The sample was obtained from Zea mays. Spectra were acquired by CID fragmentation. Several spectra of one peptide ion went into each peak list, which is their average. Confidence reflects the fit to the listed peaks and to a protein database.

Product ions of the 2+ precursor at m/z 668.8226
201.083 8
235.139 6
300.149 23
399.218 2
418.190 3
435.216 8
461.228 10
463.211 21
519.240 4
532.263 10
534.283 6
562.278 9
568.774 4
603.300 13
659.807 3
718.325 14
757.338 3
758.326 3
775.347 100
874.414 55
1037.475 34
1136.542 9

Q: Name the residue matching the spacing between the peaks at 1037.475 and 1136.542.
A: Gap of 99.067 observed, consistent with residue mass 99.068 for valine (V).

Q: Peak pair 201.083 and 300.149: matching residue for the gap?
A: Spacing 99.066 -> valine (V), residue mass 99.068.

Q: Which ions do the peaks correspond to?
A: 461.228 = y4+; 532.263 = y5+; 603.300 = y6+; 718.325 = y7+; 775.347 = y8+; 874.414 = y9+; 1037.475 = y10+; 519.240 = y10++; 1136.542 = y11+; 568.774 = y11++; 201.083 = b2+; 300.149 = b3+; 463.211 = b4+; 562.278 = b5+; 757.338 = y8-H2O+; 758.326 = y8-NH3+; 435.216 = a4+; 534.283 = a5+; 659.807 = p-H2O++

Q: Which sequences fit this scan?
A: AEVYVGDAAGQEK
Confidence: secure, 99%

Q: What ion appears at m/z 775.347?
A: The signal at m/z 775.347 corresponds to y8+, namely the last 8 residues (GDAAGQEK), charge 1+.

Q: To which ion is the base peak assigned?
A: For m/z 775.347, the assignment is y8+: the last 8 residues (GDAAGQEK), charge 1+.

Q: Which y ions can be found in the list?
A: y4, y5, y6, y7, y8, y9, y10 and y11.

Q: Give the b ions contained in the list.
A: b2, b3, b4 and b5.